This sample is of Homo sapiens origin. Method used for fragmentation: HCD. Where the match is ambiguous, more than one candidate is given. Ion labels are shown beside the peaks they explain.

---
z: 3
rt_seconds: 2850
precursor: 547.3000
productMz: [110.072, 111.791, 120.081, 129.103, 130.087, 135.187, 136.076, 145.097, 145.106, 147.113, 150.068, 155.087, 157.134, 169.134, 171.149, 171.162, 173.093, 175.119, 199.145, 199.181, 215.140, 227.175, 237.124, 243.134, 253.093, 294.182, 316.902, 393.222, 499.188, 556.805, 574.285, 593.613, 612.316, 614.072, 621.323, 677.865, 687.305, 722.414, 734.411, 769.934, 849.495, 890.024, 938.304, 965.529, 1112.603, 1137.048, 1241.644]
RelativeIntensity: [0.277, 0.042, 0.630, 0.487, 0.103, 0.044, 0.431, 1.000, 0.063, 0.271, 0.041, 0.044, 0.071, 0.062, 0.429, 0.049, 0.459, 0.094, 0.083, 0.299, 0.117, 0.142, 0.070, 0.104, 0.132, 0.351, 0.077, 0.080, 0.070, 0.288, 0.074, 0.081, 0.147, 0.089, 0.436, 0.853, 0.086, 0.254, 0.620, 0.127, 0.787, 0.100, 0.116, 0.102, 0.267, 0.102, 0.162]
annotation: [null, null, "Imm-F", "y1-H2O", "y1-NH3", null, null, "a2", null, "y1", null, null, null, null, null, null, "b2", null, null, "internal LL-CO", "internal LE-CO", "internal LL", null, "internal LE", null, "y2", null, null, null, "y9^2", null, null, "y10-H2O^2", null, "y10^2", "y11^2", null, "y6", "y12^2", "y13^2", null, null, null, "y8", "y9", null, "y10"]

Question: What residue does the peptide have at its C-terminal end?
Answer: Lysine, written K.

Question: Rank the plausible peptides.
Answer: TALLEFDKELSVFK (probable)